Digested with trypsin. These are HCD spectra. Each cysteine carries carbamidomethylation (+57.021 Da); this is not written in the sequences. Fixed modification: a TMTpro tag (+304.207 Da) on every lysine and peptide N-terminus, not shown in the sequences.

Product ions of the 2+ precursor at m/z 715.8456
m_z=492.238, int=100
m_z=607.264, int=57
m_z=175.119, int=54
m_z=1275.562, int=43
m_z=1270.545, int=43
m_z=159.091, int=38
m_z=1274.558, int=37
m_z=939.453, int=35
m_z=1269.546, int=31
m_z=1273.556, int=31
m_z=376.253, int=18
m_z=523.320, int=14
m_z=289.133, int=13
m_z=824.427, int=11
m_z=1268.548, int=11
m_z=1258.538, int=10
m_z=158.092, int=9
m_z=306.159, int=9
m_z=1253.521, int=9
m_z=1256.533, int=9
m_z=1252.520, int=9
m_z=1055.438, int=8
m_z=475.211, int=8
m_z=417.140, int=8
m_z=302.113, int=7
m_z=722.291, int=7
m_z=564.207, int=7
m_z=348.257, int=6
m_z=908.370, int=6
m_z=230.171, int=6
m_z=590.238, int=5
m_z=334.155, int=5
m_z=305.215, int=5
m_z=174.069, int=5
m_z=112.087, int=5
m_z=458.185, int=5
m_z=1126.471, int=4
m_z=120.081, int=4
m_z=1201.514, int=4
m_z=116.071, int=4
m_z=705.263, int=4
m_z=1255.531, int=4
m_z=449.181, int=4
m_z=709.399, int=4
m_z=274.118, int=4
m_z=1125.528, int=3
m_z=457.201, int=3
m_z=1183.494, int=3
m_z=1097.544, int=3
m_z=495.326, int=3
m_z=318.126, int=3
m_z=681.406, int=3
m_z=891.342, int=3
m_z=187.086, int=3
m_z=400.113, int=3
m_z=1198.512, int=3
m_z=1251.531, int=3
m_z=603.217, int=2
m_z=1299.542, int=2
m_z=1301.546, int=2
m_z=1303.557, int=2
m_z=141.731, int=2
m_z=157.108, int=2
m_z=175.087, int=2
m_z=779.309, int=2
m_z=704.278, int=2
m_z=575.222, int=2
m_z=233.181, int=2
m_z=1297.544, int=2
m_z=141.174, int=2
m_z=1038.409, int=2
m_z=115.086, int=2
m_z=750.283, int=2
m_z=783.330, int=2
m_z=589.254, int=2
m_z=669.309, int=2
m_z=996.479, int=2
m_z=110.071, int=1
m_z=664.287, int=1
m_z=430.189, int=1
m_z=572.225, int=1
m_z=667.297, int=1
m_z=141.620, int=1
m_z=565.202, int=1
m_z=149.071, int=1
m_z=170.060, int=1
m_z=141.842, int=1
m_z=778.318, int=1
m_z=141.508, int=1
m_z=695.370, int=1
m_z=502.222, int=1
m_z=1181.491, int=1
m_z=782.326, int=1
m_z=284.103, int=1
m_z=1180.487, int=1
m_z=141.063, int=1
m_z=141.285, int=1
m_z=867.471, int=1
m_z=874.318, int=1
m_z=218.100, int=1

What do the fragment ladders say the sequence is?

The precursor at m/z 715.8456 with charge 2+ has a neutral mass of 1429.677 Da.

y ions in order from the C-terminus, measured from water plus a proton (19.018):
y1 175.119: +156.101 = R
y2 306.159: +131.040 = M
y3 492.238: +186.079 = W
y4 607.264: +115.026 = D
y5 722.291: +115.027 = D
y6 908.370: +186.079 = W
y7 1055.438: +147.068 = F
How far from the last y ion to MH+? 375.25 = A with the terminal +304.21

In the b series, reading runs from the N-terminus and begins at a proton (1.007):
b1 376.253: +375.246 = A with the terminal +304.21
b2 523.320: +147.067 = F
b3 709.399: +186.079 = W
b4 824.427: +115.028 = D
b5 939.453: +115.026 = D
b6 1125.528: +186.075 = W
Subtract the last b ion from the whole peptide (MH+, less water): 287.15 = a gap that may be M + R, or T + W (this step gives no order)

The matching peptide is AFWDDWMR; 1429.677 Da is its calculated mass.

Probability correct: 99%
Peak identities:
  112.087 Imm-R-NH3
  120.081 Imm-F
  157.108 y1-H2O
  158.092 y1-NH3
  159.091 Imm-W
  175.119 y1
  274.118 internal-WD-CO
  289.133 y2-NH3
  302.113 internal-WD
  305.215 whole tag
  306.159 y2
  318.126 internal-WM
  334.155 internal-FW
  348.257 a1
  376.253 b1
  417.140 internal-WDD
  449.181 internal-FWD
  475.211 y3-NH3
  492.238 y3
  495.326 a2
  523.320 b2
  564.207 internal-FWDD
  589.254 y4-H2O
  590.238 y4-NH3
  603.217 internal-WDDW
  607.264 y4
  681.406 a3
  704.278 y5-H2O
  705.263 y5-NH3
  709.399 b3
  722.291 y5
  824.427 b4
  891.342 y6-NH3
  908.370 y6
  939.453 b5
  1038.409 y7-NH3
  1055.438 y7
  1125.528 b6